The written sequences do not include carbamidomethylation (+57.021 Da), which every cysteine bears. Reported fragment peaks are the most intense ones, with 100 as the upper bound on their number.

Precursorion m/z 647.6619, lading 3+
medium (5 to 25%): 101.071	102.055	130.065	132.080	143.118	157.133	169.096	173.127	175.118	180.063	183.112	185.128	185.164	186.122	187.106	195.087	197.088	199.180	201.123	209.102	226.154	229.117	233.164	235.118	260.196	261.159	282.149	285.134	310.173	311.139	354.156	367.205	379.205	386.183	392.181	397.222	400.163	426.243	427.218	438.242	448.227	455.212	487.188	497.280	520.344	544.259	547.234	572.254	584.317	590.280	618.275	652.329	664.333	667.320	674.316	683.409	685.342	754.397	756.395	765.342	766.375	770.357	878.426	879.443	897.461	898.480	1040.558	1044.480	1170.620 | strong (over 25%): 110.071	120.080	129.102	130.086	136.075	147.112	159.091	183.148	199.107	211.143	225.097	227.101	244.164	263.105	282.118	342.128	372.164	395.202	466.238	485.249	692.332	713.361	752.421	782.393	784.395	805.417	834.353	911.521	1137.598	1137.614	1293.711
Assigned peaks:
| m/z | ion |
|---|---|
| 120.080 | immonium F |
| 784.395 | b7 |
| 372.164 | b3 |
| 225.097 | b2 |
| 834.353 | y6 |
| 110.071 | immonium H |
| 263.105 | y2 |
| 199.107 | y2-CH4SO |
| 159.091 | immonium W |
| 713.361 | b6 |
| 782.393 | int PIWTFH |
| 485.249 | b4 |
| 584.317 | b5 |
| 400.163 | y3 |
| 102.055 | immonium E |
| 547.234 | y4 |
| 770.357 | y6-CH4SO |
| 397.222 | int PIW |
| 354.156 | b3-H2O |
| 386.183 | int TFH |
Proposed sequence: SHFIVEALPIWTFHPM(ox)
Posterior probability: 95%
Lower-ranked matches: -
Mods: oxidation on M16
Precursor mass error: -0.8 ppm
Matched intensity: 32%
Cleavages seen: 10 of 15
From protein: Methylsterol monooxygenase (DASC09_033290, A0AAV5QMX2)
Peptide ends: one end was not made by the enzyme

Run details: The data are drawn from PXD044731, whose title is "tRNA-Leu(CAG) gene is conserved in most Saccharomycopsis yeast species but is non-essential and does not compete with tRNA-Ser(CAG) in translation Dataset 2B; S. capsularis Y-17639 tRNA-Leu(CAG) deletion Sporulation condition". Biological source: Saccharomycopsis capsularis. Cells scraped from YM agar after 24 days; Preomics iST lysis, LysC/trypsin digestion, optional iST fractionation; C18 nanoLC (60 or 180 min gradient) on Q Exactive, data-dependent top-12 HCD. Recorded for this sample: strain: NRRL Y-17639; genotype: tRNA-Leu(CAG) deletion; material: cells; treatment: sporulation condition; medium: YM agar; time: 24 days at 25 °C. The digestion used trypsin. Acquisition instrument: Q Exactive. The software merged each recognised isotope cluster into one peak at charge 1.